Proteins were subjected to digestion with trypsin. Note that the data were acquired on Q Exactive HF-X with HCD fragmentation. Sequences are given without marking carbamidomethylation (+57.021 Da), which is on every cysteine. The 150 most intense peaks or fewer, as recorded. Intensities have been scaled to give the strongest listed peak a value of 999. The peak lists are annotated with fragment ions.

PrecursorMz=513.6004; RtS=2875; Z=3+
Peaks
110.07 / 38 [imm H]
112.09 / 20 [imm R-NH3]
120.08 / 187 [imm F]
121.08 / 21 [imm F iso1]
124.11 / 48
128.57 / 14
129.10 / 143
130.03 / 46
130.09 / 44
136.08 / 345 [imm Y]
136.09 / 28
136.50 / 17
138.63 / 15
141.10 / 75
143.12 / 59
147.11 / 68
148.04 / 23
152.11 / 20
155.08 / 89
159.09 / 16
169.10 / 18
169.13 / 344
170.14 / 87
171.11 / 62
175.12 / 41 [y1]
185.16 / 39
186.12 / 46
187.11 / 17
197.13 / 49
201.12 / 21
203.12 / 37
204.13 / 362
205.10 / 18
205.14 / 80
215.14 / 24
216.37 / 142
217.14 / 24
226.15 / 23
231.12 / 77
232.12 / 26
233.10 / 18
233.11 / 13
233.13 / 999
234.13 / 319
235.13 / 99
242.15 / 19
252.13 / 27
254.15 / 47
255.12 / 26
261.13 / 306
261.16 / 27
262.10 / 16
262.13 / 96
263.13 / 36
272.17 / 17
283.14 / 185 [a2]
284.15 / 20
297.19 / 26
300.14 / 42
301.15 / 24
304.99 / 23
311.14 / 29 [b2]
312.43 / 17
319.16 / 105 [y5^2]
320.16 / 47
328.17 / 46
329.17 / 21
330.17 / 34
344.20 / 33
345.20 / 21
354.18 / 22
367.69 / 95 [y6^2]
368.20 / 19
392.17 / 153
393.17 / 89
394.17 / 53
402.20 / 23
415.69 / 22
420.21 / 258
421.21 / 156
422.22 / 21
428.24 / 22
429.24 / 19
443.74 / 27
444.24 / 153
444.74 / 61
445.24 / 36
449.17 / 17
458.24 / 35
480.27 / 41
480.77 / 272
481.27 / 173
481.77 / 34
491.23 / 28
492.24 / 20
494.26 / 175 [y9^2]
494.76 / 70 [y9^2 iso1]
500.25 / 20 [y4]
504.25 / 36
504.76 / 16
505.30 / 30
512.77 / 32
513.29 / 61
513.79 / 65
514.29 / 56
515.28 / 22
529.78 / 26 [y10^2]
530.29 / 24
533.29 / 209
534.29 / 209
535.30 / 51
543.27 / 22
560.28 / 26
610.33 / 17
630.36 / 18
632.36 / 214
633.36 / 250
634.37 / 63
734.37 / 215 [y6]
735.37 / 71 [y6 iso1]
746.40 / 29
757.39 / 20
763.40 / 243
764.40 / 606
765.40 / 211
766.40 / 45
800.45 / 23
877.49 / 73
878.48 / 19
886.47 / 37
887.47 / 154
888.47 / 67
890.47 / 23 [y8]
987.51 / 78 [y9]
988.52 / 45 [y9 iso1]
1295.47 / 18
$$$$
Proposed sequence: YFGLAPGVPHSHTR
Estimated confidence: very strong, 99%
Molecular formula: C71H103N21O18; Mass error: +0.2 ppm; Explained intensity: 16%; Backbone bonds with an ion: 8 of 13; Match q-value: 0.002; Stretches of unproven order: Y1-F2, G3-L4, G7-V8, S11-T13
Further peaks fit a co-eluting peptide: M(ox)IMVITDGK, charge 2, m/z 512.26; its peaks: y1 147.11, y2 204.13, b2 261.13, b3 392.17, y4 420.21, b4 491.23, y5 533.29, y6 632.36, y7 763.40